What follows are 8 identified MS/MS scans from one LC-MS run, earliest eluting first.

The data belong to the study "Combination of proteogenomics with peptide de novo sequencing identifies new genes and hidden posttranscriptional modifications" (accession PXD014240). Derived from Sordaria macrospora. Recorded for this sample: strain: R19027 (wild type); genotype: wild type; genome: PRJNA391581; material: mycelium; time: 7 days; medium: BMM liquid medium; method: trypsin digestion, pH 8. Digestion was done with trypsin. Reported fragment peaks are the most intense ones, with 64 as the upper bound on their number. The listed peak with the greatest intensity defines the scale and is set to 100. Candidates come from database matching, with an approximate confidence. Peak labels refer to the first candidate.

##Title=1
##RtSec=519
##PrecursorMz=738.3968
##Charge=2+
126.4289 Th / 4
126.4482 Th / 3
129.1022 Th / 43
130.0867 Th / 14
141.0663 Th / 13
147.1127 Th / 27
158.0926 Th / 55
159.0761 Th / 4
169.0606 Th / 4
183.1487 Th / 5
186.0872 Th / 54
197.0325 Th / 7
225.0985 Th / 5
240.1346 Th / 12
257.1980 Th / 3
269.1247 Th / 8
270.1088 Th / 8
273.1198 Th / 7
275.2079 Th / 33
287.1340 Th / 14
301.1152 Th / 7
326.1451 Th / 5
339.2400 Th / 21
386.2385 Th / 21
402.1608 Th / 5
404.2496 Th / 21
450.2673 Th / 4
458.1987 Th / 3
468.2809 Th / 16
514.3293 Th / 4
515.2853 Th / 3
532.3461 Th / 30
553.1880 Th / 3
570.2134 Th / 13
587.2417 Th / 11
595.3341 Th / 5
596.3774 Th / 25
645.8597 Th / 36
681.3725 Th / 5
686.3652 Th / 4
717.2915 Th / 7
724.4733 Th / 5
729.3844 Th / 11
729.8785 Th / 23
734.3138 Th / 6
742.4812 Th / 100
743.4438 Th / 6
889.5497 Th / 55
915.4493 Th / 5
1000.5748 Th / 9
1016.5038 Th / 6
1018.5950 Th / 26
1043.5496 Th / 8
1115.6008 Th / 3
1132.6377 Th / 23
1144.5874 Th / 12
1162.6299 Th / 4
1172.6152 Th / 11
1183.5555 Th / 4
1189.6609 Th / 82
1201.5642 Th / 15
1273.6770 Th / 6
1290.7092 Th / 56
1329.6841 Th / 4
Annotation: 147.1127 -> y1, 275.2079 -> y2, 404.2496 -> y3, 532.3461 -> y4, 742.4812 -> y6, 889.5497 -> y7, 1018.5950 -> y8, 1132.6377 -> y9, 1189.6609 -> y10, 595.3341 -> y10^2, 1290.7092 -> y11, 645.8597 -> y11^2, 681.3725 -> y12^2, 186.0872 -> b2, 287.1340 -> b3, 458.1987 -> b5, 587.2417 -> b6, 734.3138 -> b7, 1329.6841 -> b12, 129.1022 -> y1-H2O, 130.0867 -> y1-NH3, 257.1980 -> y2-H2O, 386.2385 -> y3-H2O, 514.3293 -> y4-H2O, 724.4733 -> y6-H2O, 1000.5748 -> y8-H2O, 1115.6008 -> y9-NH3, 1273.6770 -> y11-NH3, 169.0606 -> b2-NH3, 269.1247 -> b3-H2O, 270.1088 -> b3-NH3, 326.1451 -> b4-H2O, 570.2134 -> b6-NH3, 717.2915 -> b7-NH3, 158.0926 -> a2, 729.3844 -> precursor-H2O^2, 729.8785 -> precursor-NH3^2, 141.0663 -> internal TG-H2O, 159.0761 -> internal TG, 273.1198 -> internal TGN, 301.1152 -> internal GNE, 339.2400 -> internal PIK, 402.1608 -> internal TGNE, 468.2809 -> internal PIKE, 596.3774 -> internal PIKEK
Candidate peptides:
#1 NATGNEFPIKEKK | 99%
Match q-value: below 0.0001

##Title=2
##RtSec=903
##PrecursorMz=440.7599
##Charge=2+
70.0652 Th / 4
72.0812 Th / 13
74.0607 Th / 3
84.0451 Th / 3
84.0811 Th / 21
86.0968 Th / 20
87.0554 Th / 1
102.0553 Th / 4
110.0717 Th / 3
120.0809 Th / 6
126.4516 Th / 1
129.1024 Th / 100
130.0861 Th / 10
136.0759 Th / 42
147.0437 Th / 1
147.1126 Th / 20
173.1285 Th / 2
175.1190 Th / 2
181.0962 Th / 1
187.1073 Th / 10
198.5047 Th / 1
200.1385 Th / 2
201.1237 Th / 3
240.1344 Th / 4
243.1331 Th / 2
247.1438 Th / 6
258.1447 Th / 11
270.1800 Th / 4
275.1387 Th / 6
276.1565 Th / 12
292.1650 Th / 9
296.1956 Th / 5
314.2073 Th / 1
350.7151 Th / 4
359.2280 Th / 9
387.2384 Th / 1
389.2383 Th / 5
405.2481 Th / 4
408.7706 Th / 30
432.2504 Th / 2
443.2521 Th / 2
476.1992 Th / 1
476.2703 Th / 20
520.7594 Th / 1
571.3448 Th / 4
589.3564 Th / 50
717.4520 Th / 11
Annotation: 147.1126 -> y1, 276.1565 -> y2, 389.2383 -> y3, 476.2703 -> y4, 589.3564 -> y5, 717.4520 -> y6, 359.2280 -> y6^2, 292.1650 -> b2, 405.2481 -> b3, 129.1024 -> y1-H2O, 130.0861 -> y1-NH3, 258.1447 -> y2-H2O, 571.3448 -> y5-H2O, 350.7151 -> y6-NH3^2, 275.1387 -> b2-NH3, 387.2384 -> b3-H2O, 432.2504 -> precursor-NH3^2, 173.1285 -> internal LS-CO, 201.1237 -> internal LS, 243.1331 -> internal IE, 296.1956 -> internal LSI-H2O, 314.2073 -> internal LSI, 443.2521 -> internal LSIE, 84.0451 -> imm E-H2O, 84.0811 -> imm K-NH3, 86.0968 -> imm L/I, 102.0553 -> imm E, 136.0759 -> imm Y
Candidate peptides:
#1 YKLSIEK | 99%
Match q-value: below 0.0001

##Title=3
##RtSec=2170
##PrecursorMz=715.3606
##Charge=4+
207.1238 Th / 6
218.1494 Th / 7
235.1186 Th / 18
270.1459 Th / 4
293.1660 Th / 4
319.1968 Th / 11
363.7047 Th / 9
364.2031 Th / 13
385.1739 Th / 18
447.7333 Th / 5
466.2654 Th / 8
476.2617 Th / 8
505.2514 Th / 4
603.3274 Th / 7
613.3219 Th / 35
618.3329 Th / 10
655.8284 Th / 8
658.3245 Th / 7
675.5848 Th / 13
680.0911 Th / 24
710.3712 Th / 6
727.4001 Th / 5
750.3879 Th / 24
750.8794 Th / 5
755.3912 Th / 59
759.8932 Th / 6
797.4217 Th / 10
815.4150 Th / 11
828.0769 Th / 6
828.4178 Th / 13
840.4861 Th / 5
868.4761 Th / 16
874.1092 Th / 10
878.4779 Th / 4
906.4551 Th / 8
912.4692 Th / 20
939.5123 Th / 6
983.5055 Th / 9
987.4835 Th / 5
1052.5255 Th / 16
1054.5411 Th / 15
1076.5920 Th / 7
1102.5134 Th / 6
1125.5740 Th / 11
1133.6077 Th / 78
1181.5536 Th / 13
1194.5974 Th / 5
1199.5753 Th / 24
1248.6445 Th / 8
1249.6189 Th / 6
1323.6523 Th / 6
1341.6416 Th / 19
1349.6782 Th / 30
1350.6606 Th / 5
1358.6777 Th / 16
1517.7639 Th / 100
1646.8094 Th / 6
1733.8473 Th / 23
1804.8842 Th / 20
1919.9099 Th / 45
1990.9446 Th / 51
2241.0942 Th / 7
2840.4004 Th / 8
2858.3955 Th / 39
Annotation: 218.1494 -> y2, 319.1968 -> y3, 466.2654 -> y4, 603.3274 -> y5, 750.3879 -> y6, 878.4779 -> y7, 1076.5920 -> y9, 1133.6077 -> y10, 1248.6445 -> y11, 1349.6782 -> y12, 1517.7639 -> y14, 1646.8094 -> y15, 1733.8473 -> y16, 1804.8842 -> y17, 1919.9099 -> y18, 1990.9446 -> y19, 1052.5255 -> y20^2, 2241.0942 -> y21, 828.0769 -> y24^3, 1358.6777 -> y26^2, 505.2514 -> b6, 618.3329 -> b7, 755.3912 -> b8, 868.4761 -> b9, 939.5123 -> b10, 1054.5411 -> b11, 1125.5740 -> b12, 1341.6416 -> b14, 750.8794 -> y14-NH3^2, 1194.5974 -> b13-H2O, 1323.6523 -> b14-H2O, 727.4001 -> a8, 840.4861 -> a9, 207.1238 -> internal PH-CO, 235.1186 -> internal PH, 270.1459 -> internal PAT, 385.1739 -> internal ASEP, 476.2617 -> internal PHGAI, 613.3219 -> internal PHGAIH, 828.4178 -> y24^3 13C
Candidate peptides:
#1 AAPHGAIHLADASEPATDGPTKFHFTAK | 99%
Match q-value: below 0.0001

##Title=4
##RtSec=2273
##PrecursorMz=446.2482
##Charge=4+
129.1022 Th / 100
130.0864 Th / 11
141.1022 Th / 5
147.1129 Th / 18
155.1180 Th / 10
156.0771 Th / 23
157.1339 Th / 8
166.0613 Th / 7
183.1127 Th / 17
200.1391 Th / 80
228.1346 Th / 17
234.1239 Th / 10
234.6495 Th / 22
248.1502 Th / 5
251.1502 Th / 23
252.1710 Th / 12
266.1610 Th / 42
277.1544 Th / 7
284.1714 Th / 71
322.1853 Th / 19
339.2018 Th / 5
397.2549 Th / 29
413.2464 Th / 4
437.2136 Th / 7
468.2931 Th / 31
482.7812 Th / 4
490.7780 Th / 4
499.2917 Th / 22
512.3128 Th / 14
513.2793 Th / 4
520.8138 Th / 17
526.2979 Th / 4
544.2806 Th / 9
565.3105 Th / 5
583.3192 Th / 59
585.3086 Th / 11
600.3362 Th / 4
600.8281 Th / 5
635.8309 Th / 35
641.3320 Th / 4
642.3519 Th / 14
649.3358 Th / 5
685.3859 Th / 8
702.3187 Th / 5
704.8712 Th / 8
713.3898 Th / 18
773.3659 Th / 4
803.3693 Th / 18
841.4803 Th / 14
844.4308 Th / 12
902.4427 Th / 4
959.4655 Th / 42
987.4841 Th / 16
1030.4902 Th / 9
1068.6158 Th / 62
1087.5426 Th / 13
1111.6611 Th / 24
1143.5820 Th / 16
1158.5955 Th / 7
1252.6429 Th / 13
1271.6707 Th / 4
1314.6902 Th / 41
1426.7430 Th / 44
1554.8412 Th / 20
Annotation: 147.1129 -> y1, 284.1714 -> y2, 397.2549 -> y3, 468.2931 -> y4, 234.6495 -> y4^2, 583.3192 -> y5, 585.3086 -> y10^2, 635.8309 -> y11^2, 1426.7430 -> y13, 1554.8412 -> y14, 228.1346 -> b2, 413.2464 -> b4, 512.3128 -> b5, 499.2917 -> b9^2, 1068.6158 -> b10, 600.3362 -> b11^2, 1314.6902 -> b12, 129.1022 -> y1-H2O, 130.0864 -> y1-NH3, 266.1610 -> y2-H2O, 565.3105 -> y5-H2O, 1252.6429 -> y11-H2O, 704.8712 -> y13-H2O^2, 339.2018 -> b3-NH3, 248.1502 -> b5-NH3^2, 490.7780 -> b9-NH3^2, 526.2979 -> b10-NH3^2, 649.3358 -> b12-NH3^2, 200.1391 -> a2, 251.1502 -> internal IH, 322.1853 -> internal AIH, 437.2136 -> internal DAIH
Candidate peptides:
#1 NLKGVTIRDAMDAIHK | 99%
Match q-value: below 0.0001

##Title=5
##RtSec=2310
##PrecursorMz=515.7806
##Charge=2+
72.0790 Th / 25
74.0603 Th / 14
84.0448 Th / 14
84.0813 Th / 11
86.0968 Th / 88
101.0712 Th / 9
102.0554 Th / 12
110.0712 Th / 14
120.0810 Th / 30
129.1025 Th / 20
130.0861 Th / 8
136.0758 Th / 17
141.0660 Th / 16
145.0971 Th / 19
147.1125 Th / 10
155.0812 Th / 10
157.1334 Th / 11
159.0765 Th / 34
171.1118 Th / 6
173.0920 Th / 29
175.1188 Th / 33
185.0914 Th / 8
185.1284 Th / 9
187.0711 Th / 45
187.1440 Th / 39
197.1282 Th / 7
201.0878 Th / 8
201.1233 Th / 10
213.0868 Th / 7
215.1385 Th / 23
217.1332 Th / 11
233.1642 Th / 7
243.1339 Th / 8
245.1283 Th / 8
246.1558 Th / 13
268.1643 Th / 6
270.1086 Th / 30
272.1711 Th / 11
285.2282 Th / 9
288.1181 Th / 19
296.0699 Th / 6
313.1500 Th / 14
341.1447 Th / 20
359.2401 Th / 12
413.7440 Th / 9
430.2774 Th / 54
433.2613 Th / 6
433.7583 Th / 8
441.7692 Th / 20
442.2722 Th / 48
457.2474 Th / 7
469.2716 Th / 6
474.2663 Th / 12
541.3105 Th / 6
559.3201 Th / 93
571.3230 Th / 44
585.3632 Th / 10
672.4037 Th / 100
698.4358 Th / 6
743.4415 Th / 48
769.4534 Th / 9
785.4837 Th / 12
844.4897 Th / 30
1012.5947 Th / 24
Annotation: 175.1188 -> y1, 246.1558 -> y2, 359.2401 -> y3, 430.2774 -> y4, 559.3201 -> y5, 672.4037 -> y6, 743.4415 -> y7, 844.4897 -> y8, 187.0711 -> b2, 288.1181 -> b3, 541.3105 -> y5-H2O, 413.7440 -> y8-H2O^2, 270.1086 -> b3-H2O, 341.1447 -> b4-H2O, 159.0765 -> a2, 145.0971 -> internal TA-CO, 155.0812 -> internal TA-H2O, 157.1334 -> internal AL-CO, 173.0920 -> internal TA, 185.1284 -> internal AL, 201.0878 -> internal EA, 215.1385 -> internal LE-CO, 243.1339 -> internal LE, 74.0603 -> imm T, 84.0448 -> imm E-H2O, 86.0968 -> imm L/I, 102.0554 -> imm E
Candidate peptides:
#1 GETALEALAR | 99%
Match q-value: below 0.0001

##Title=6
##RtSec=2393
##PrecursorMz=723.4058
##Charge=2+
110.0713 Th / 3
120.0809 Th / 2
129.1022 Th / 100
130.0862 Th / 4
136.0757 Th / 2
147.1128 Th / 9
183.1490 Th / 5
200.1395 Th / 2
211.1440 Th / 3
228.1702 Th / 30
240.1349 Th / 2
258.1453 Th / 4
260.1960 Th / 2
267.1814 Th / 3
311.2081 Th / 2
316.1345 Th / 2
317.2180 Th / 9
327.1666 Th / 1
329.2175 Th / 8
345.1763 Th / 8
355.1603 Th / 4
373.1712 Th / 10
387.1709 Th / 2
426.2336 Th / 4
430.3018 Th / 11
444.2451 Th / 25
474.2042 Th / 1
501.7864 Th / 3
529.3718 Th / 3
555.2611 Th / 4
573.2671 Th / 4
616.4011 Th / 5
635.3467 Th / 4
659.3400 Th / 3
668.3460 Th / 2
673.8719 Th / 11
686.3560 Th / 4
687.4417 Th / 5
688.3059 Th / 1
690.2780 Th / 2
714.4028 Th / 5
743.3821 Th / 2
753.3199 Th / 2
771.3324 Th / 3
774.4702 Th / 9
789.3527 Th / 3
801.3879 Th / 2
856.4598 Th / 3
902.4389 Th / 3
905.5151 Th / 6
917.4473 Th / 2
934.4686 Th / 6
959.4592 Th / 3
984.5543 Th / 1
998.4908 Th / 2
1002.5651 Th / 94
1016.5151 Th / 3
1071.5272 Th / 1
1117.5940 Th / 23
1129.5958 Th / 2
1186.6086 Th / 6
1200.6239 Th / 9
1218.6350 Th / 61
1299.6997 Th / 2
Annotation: 147.1128 -> y1, 260.1960 -> y2, 317.2180 -> y3, 430.3018 -> y4, 529.3718 -> y5, 616.4011 -> y6, 687.4417 -> y7, 774.4702 -> y8, 905.5151 -> y9, 1002.5651 -> y10, 501.7864 -> y10^2, 1117.5940 -> y11, 1218.6350 -> y12, 673.8719 -> y13^2, 228.1702 -> b2, 329.2175 -> b3, 444.2451 -> b4, 917.4473 -> b9, 1016.5151 -> b10, 1129.5958 -> b11, 1186.6086 -> b12, 1299.6997 -> b13, 129.1022 -> y1-H2O, 130.0862 -> y1-NH3, 984.5543 -> y10-H2O, 1200.6239 -> y12-H2O, 211.1440 -> b2-NH3, 311.2081 -> b3-H2O, 426.2336 -> b4-H2O, 998.4908 -> b10-H2O, 714.4028 -> precursor-H2O^2, 240.1349 -> internal ASV-H2O, 258.1453 -> internal ASV, 316.1345 -> internal PMS, 327.1666 -> internal KTD-H2O, 345.1763 -> internal KTD, 387.1709 -> internal PMSA, 474.2042 -> internal PMSAS, 573.2671 -> internal PMSASV
Candidate peptides:
#1 VKTDPMSASVIGIK | 99%
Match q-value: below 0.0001

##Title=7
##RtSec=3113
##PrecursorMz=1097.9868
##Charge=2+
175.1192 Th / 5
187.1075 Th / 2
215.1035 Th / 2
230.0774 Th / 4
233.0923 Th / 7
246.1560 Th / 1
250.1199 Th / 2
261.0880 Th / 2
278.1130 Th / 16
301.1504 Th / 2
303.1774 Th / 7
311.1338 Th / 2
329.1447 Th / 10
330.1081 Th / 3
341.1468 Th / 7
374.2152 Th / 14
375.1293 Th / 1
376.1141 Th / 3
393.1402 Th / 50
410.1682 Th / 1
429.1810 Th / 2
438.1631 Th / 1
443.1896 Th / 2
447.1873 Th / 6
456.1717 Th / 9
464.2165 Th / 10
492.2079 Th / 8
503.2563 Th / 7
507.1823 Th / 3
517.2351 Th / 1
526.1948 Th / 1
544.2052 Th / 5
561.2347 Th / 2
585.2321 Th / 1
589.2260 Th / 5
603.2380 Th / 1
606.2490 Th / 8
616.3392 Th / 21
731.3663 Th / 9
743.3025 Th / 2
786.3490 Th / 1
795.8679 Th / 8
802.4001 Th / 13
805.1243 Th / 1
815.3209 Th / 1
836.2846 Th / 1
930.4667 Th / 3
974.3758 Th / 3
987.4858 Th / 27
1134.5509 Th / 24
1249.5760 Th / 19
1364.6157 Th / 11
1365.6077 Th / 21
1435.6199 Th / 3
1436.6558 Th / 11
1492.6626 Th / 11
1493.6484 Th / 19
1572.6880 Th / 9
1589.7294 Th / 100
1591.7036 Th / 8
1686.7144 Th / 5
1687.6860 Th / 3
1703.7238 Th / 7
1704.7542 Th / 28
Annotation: 175.1192 -> y1, 246.1560 -> y2, 303.1774 -> y3, 374.2152 -> y4, 503.2563 -> y5, 616.3392 -> y6, 731.3663 -> y7, 802.4001 -> y8, 930.4667 -> y9, 987.4858 -> y10, 1134.5509 -> y11, 1249.5760 -> y12, 1364.6157 -> y13, 1492.6626 -> y15, 1589.7294 -> y16, 278.1130 -> b2, 393.1402 -> b3, 492.2079 -> b4, 606.2490 -> b5, 1572.6880 -> y16-NH3, 786.3490 -> y16-H2O^2, 1686.7144 -> y17-NH3, 261.0880 -> b2-NH3, 375.1293 -> b3-H2O, 376.1141 -> b3-NH3, 589.2260 -> b5-NH3, 743.3025 -> b7-NH3, 250.1199 -> a2, 464.2165 -> a4, 187.1075 -> internal DV-CO, 215.1035 -> internal DV, 230.0774 -> internal ND, 329.1447 -> internal NDV, 341.1468 -> internal PGAD, 443.1896 -> internal NDVN, 456.1717 -> internal PGADD, 603.2380 -> internal PGADDF
Candidate peptides:
#1 YNDVNPGADDFGQADLEAGAR | 99%
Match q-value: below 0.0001

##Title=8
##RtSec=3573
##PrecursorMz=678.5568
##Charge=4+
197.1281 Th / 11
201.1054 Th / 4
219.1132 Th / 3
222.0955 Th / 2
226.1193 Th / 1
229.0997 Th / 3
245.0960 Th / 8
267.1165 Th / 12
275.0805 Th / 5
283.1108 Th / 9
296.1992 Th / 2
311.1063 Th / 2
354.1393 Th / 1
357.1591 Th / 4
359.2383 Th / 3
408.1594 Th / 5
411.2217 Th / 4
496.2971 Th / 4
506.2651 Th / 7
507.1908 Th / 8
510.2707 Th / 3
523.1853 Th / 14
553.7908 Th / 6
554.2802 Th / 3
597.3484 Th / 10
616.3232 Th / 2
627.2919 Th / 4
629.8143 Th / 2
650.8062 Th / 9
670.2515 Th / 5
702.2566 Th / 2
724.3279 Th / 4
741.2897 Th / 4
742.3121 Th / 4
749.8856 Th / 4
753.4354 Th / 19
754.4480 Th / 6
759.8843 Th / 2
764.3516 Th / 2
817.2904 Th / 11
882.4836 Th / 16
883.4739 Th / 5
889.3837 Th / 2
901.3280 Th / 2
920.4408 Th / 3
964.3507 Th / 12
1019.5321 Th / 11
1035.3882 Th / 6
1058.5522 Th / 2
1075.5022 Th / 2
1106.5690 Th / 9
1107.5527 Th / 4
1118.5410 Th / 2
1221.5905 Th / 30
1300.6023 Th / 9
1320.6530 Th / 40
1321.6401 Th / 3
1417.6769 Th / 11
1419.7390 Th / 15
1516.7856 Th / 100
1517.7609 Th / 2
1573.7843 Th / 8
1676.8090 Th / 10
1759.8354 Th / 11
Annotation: 359.2383 -> y3, 496.2971 -> y4, 597.3484 -> y5, 753.4354 -> y7, 882.4836 -> y8, 1019.5321 -> y9, 510.2707 -> y9^2, 1106.5690 -> y10, 553.7908 -> y10^2, 1221.5905 -> y11, 1320.6530 -> y12, 1419.7390 -> y13, 1516.7856 -> y14, 506.2651 -> y14^3, 1676.8090 -> y15, 311.1063 -> b2, 408.1594 -> b3, 702.2566 -> b5, 817.2904 -> b6, 964.3507 -> b7, 1035.3882 -> b8, 749.8856 -> y14-H2O^2, 283.1108 -> a2, 197.1281 -> internal PV, 201.1054 -> internal PM-CO, 219.1132 -> internal FA, 229.0997 -> internal PM, 354.1393 -> internal SHE, 357.1591 -> internal C[Carbamidomethyl]PV, 411.2217 -> internal PVVD, 507.1908 -> internal PMYD
Candidate peptides:
#1 M[Oxidation]YPMYDFAC[Carbamidomethyl]PVVDSHEGVTHALR | 95%
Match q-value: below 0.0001